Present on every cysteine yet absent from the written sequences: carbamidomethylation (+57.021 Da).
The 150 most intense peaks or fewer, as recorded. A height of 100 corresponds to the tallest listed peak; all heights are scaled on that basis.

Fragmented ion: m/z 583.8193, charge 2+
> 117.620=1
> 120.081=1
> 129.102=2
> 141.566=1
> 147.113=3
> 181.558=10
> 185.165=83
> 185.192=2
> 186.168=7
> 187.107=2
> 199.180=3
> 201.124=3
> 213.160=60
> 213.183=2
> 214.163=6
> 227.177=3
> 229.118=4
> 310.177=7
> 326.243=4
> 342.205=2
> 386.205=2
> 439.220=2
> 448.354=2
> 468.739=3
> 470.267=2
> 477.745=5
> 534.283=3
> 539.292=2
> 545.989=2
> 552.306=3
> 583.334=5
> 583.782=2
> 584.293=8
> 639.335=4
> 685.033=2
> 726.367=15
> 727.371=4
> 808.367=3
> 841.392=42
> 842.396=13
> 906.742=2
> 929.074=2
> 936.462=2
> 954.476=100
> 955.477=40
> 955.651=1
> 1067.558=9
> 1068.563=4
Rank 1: VLLDSSLEYK (very strong)
Formula: C53H87N11O18 | Monoisotopic mass: 1165.6231 Da | Precursor mass error: +0.8 ppm | Intensity explained: 89% | Cleavages seen: 9 of 9 | Source protein: T-complex protein 1 subunit gamma (Cct3, P80318) | Organism: Mus musculus | Measured neutral mass: 1165.624 Da | Cleavage: one end was not made by the enzyme | Order not shown by the fragments: none
Annotated peaks: 147.113 (y1), 310.177 (y2), 439.220 (y3), 552.306 (y4), 639.335 (y5), 726.367 (y6), 841.392 (y7), 954.476 (y8), 477.745 (y8 2+), 1067.558 (y9), 534.283 (y9 2+), 213.160 (b2), 326.243 (b3), 129.102 (y1-H2O), 936.462 (y8-H2O), 468.739 (y8-H2O 2+), 185.165 (a2), 199.180 (int. LL-CO), 201.124 (int. SL), 227.177 (int. LL), 229.118 (int. LD), 342.205 (int. LLD), 186.168 (a2 isotope), 214.163 (b2 isotope), 727.371 (y6 isotope), 842.396 (y7 isotope), 955.477 (y8 isotope), 1068.563 (y9 isotope)

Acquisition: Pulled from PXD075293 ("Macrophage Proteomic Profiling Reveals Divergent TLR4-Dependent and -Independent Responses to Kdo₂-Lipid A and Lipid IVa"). organism=Mus musculus. Sample details: strain: immortalized bone-marrow-derived macrophages (iBMDM); material: cells; genotype: AOAH knockout; treatment: Pam3CSK4 priming then transfected Kdo2-lipid A (double stimulation); time: 6 h priming then 24 h transfection. Cleaved with trypsin. Spectra were recorded on LTQ Orbitrap Elite using HCD fragmentation.